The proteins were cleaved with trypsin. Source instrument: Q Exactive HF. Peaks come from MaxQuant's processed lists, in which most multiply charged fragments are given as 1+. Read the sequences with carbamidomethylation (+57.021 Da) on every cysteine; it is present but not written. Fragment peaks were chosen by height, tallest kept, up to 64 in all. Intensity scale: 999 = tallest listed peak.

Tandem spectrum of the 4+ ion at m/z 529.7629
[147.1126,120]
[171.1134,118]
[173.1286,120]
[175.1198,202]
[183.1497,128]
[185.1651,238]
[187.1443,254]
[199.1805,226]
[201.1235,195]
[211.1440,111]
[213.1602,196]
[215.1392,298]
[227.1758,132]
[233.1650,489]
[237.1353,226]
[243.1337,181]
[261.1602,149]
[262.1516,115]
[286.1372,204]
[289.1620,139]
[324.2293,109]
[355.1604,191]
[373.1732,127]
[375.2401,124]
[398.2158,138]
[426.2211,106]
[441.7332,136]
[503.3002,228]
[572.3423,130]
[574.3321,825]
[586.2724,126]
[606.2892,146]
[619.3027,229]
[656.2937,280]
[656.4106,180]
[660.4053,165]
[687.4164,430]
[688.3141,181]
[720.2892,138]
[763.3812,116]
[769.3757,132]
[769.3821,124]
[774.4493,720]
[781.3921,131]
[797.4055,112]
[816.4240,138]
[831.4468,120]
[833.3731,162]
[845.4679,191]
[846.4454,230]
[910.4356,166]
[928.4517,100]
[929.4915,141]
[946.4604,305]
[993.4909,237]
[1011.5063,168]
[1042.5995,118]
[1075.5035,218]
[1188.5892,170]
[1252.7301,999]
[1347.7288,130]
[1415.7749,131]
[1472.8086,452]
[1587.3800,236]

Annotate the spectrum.
175.12 → y1 +R
289.16 → y2 +N
426.22 → y3 +H
720.29 → y5 +M[Oxidation]M[Oxidation]
833.37 → y6 +L
946.46 → y7 +L
1075.50 → y8 +E
1188.59 → y9 +L
586.27 → y14^3
619.30 → y15^3 +V
261.16 → b2 +FI
928.45 → b8
656.29 → y5-CH4SO
769.38 → y6-CH4SO
1011.51 → y8-CH4SO
781.39 → b7-H2O
910.44 → b8-H2O
233.17 → a2

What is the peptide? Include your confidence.
1) FIVHNTSELELLM[Oxidation]M[Oxidation]HNR | high

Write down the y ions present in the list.
y1, y2, y3, y5, y6, y7, y8, y9, y14 and y15.